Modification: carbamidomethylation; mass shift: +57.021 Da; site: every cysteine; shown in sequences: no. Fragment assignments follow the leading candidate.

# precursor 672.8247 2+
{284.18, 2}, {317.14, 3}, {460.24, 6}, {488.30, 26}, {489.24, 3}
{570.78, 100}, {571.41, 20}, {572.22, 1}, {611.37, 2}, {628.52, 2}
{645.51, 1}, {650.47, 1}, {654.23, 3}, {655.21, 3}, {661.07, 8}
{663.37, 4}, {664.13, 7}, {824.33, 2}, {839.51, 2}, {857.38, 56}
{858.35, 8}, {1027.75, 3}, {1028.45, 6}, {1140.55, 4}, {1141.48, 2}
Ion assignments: no assignments
First choice: unidentified

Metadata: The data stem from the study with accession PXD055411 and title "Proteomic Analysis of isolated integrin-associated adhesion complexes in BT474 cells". Species of origin: Homo sapiens. Sample conditions: strain: BT474; material: isolated integrin-associated adhesion complexes. The data come from LTQ FT. Low-resolution MS/MS; allow 0.5 m/z on fragment masses.